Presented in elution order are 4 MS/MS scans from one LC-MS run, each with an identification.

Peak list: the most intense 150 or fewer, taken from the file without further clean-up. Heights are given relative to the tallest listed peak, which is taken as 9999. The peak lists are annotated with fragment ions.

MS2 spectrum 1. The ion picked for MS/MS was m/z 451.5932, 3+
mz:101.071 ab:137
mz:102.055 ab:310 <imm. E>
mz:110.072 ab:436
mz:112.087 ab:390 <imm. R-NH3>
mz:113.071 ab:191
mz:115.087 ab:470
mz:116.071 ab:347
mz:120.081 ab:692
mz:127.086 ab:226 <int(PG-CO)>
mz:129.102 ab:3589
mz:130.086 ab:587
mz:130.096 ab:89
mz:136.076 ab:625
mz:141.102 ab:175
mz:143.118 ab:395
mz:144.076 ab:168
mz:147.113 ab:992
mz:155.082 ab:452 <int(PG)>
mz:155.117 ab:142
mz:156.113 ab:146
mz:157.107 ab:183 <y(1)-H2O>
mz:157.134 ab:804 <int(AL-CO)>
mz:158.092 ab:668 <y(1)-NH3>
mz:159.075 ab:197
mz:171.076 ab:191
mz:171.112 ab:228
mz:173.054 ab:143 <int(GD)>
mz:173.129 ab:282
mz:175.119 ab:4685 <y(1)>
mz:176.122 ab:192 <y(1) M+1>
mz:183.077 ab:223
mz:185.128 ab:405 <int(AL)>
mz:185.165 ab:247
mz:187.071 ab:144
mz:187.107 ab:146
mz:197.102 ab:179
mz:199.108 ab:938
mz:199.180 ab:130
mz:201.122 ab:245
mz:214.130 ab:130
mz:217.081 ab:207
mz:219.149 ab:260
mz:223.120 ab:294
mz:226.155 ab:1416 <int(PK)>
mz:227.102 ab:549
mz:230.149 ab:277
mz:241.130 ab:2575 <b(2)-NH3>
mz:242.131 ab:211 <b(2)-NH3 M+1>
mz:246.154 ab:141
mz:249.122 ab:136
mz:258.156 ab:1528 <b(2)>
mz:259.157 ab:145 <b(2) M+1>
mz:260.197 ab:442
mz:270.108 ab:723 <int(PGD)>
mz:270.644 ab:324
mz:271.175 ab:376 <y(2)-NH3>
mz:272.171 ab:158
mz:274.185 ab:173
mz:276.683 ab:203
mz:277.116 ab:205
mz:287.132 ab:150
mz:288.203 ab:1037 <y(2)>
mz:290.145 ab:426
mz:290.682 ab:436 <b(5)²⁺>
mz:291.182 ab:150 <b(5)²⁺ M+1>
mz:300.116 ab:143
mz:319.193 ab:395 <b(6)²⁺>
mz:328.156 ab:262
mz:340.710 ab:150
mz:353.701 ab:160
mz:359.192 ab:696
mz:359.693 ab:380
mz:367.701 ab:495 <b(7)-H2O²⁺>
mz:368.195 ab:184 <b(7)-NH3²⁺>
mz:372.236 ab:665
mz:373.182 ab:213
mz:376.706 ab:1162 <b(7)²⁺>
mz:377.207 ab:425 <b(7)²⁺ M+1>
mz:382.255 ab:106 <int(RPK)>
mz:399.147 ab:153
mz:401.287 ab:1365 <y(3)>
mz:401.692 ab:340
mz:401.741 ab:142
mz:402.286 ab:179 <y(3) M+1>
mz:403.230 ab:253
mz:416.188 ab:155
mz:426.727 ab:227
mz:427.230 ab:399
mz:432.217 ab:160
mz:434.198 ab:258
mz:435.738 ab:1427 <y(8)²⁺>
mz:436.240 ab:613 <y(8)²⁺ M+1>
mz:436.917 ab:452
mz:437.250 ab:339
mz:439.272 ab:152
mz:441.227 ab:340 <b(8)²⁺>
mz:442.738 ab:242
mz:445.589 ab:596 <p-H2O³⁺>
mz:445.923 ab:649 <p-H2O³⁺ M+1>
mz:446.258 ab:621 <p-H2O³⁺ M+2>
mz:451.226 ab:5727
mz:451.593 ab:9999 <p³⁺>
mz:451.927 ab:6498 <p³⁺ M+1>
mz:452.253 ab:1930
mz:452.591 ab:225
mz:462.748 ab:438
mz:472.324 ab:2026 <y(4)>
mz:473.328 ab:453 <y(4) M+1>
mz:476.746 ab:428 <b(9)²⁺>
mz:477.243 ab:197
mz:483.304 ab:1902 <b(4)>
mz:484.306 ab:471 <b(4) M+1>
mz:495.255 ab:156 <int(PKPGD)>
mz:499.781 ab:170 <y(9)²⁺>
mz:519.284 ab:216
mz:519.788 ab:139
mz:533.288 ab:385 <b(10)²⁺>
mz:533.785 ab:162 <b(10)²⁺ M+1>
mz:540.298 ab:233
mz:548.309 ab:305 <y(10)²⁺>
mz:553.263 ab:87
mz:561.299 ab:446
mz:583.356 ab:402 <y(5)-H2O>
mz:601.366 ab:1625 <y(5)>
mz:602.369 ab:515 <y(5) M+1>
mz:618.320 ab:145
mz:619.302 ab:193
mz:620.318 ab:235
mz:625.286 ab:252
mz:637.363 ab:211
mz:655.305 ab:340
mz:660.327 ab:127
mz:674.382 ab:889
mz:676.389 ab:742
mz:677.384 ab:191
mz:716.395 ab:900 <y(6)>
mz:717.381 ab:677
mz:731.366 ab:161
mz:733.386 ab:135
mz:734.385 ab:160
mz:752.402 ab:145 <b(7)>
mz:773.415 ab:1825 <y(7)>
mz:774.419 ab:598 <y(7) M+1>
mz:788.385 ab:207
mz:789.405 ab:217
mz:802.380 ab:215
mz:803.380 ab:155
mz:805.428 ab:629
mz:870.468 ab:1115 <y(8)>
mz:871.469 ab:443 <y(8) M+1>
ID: TRPKPGDEALLR
Reliability: 0.99
Error: +0.4 ppm
Organism: Myxococcus xanthus
Observed mass: 1351.758 Da

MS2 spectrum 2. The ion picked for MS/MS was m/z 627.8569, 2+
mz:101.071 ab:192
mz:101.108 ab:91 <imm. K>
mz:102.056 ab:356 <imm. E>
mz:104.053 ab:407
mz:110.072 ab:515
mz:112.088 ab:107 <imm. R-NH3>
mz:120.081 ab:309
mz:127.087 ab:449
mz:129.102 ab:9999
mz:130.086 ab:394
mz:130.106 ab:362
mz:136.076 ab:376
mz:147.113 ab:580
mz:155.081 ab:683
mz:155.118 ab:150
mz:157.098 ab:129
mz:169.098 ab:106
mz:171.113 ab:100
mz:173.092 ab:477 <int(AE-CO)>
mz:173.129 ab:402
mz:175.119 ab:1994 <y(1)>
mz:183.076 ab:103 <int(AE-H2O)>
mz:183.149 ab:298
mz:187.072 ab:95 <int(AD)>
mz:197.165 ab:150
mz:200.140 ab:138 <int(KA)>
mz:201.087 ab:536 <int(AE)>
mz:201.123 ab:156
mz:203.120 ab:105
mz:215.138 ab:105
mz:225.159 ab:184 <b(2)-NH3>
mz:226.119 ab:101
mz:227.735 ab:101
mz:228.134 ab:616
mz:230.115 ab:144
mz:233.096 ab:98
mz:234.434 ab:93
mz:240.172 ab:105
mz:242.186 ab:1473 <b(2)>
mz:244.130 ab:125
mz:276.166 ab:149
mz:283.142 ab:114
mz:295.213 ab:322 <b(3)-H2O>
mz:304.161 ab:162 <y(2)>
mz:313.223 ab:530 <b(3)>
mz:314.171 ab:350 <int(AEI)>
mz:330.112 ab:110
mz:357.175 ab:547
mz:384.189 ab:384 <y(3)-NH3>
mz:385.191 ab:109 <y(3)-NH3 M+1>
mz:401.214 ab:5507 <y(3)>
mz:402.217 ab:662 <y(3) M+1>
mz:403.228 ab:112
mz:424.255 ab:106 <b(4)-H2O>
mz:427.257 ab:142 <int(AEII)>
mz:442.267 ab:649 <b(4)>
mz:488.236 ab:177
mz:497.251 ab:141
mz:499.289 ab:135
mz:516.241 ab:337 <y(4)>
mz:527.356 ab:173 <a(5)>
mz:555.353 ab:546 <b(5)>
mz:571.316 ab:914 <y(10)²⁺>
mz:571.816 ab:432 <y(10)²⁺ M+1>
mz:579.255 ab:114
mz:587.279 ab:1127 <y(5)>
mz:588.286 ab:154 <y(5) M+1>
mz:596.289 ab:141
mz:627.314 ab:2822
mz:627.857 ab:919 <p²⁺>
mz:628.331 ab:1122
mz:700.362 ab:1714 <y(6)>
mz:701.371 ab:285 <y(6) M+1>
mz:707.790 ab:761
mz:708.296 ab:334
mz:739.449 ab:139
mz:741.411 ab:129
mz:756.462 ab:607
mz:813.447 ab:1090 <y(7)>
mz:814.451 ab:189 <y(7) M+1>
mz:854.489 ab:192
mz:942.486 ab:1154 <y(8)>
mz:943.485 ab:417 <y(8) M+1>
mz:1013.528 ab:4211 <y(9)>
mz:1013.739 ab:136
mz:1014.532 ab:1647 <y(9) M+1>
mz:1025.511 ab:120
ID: LKAEIIADPER
Reliability: 0.99
Error: +1.0 ppm
Organism: Myxococcus xanthus
Observed mass: 1253.699 Da

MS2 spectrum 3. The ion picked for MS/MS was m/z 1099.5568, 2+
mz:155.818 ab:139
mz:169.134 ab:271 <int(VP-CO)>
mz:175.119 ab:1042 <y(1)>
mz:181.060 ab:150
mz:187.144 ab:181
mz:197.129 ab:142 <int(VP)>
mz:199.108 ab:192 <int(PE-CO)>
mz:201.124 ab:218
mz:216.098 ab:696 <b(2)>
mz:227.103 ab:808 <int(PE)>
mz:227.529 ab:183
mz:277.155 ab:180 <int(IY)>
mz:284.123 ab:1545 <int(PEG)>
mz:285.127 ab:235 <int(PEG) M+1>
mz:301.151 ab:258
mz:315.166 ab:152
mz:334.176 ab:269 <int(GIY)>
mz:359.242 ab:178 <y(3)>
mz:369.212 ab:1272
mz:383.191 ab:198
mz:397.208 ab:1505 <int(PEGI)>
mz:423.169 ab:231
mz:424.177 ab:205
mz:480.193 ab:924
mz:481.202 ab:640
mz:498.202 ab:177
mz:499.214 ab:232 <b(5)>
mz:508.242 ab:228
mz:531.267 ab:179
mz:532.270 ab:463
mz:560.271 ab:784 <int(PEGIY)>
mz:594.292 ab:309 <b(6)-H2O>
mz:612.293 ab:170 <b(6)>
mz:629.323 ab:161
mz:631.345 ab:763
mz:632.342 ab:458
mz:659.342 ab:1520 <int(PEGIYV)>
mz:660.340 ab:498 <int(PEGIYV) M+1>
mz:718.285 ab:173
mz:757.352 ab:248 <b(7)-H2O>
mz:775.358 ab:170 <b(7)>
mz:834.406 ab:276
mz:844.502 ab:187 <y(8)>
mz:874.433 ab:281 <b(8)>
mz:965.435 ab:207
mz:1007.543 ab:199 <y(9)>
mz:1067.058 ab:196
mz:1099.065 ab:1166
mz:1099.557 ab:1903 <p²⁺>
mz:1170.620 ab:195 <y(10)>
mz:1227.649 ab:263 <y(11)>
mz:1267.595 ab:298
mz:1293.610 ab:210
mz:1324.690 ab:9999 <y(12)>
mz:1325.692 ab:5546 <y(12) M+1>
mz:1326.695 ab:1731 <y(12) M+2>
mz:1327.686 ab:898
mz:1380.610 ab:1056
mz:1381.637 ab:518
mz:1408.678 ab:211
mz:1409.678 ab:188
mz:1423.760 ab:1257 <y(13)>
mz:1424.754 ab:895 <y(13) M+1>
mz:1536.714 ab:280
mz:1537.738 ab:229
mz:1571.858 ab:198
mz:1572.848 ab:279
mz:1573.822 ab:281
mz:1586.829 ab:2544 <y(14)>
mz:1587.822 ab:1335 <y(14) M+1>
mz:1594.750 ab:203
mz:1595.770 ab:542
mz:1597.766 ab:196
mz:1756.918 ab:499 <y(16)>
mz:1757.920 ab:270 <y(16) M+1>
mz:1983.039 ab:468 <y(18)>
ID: SQPEGIYVPGYYSEVGIIAR
Reliability: 0.99
Error: -2.9 ppm
Organism: Myxococcus xanthus
Observed mass: 2197.099 Da

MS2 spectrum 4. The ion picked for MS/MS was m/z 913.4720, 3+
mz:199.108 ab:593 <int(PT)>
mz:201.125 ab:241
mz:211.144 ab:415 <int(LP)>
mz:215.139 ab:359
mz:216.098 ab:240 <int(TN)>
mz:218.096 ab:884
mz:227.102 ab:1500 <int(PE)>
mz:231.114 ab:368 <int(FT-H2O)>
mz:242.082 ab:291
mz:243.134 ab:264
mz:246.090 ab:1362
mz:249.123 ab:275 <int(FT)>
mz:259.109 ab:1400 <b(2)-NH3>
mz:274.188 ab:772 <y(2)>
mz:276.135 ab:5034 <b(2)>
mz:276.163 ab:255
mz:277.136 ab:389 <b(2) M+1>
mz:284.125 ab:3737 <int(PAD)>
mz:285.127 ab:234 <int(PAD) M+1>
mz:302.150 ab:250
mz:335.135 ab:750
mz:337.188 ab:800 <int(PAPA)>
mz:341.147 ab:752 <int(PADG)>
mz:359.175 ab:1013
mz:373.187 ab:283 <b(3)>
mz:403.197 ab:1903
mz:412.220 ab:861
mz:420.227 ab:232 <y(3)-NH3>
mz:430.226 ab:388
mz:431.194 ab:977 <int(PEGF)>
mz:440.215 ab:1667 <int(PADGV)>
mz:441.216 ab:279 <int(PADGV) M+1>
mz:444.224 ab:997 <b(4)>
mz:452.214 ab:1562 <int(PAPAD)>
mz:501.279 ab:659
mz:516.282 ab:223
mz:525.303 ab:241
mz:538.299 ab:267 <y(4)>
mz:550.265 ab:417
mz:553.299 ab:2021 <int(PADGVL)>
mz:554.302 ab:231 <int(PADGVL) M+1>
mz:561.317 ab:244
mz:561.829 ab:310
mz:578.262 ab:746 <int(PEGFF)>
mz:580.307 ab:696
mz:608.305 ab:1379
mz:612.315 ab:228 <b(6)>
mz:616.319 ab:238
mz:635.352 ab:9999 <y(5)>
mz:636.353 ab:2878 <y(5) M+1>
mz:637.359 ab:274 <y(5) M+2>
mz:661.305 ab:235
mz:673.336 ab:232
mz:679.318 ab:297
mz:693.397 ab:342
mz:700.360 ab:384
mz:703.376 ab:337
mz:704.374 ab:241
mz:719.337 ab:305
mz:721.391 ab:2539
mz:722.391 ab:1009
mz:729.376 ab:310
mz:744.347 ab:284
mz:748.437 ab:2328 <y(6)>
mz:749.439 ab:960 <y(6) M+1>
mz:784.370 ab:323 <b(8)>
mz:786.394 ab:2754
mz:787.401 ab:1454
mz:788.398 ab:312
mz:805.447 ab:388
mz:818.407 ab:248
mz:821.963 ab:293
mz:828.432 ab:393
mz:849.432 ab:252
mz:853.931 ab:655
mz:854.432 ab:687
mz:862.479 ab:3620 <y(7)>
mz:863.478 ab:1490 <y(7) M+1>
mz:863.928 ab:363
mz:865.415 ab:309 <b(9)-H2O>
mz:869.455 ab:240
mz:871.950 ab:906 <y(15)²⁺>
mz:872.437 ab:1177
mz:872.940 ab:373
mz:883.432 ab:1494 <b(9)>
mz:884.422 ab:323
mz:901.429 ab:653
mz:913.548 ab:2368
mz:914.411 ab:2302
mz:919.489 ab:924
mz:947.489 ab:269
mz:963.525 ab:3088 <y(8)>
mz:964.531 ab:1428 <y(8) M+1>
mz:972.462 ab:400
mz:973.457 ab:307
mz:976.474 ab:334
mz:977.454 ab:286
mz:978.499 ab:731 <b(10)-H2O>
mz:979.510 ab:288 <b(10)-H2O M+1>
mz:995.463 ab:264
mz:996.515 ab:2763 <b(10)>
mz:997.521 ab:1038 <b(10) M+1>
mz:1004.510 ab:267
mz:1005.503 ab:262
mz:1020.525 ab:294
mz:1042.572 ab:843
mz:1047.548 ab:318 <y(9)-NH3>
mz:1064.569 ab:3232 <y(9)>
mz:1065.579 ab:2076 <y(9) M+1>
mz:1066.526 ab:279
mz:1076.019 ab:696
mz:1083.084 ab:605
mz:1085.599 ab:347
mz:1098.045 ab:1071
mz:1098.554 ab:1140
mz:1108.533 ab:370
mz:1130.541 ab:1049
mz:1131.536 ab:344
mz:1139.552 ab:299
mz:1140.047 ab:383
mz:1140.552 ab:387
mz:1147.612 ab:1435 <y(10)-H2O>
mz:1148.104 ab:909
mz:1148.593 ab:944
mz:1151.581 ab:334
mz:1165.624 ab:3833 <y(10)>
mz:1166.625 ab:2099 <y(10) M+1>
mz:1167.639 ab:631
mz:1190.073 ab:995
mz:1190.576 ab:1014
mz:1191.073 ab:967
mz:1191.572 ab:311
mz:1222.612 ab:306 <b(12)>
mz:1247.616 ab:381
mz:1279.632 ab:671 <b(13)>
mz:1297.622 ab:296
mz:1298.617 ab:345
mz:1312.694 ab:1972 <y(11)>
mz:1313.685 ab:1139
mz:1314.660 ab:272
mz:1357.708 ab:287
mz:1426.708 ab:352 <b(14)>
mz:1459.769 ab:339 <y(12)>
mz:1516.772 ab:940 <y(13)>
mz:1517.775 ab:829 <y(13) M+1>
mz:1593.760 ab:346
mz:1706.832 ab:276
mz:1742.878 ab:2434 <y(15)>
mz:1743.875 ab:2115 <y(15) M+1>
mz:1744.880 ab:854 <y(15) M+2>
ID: FQPAPADGVLPEGFFTTTNLPTYVR
Reliability: 0.90
Error: +6.9 ppm
Organism: Myxococcus xanthus
Observed mass: 2737.394 Da

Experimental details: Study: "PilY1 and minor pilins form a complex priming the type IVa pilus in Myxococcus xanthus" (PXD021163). The sample was prepared from Myxococcus xanthus DK 1622. Sample details: strain: DK1622 derivative. The proteins were cleaved with trypsin. Spectrometer: Q Exactive.